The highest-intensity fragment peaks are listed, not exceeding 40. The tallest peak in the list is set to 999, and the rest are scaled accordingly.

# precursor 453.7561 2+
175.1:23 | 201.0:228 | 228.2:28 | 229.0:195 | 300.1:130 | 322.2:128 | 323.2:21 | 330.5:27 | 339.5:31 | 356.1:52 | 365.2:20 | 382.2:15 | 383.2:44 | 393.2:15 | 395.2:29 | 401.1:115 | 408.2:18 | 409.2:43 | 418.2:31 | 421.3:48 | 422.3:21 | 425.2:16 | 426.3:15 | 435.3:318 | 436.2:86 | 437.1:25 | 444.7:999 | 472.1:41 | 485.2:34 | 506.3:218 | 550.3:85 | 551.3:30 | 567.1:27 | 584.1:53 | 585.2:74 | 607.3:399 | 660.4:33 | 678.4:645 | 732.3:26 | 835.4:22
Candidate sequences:
1) DLATALFR - 99%
Modifications: none; Theoretical neutral mass: 905.4971 Da; Precursor error: +0.6 ppm; Matched intensity: 85%; Bonds covered: 6 of 7; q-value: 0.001; Order not shown by the fragments: D1-L2
Ions assigned: y(1) (175.1); y(2) (322.2); y(3) (435.3); y(4) (506.3); y(5) (607.3); y(6) (678.4); b(2) (229.0); b(3) (300.1); b(4) (401.1); b(5) (472.1); b(6) (585.2); b(7) (732.3); y(3)-NH3 (418.2); y(6)-H2O (660.4); b(4)-H2O (383.2); a(2) (201.0); p-H2O²⁺ (444.7); y(3) iso1 (436.2)

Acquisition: Proteins were proteolysed with trypsin. Instrument: LTQ Orbitrap Velos, CID. Fragment m/z values are accurate only to about 0.5.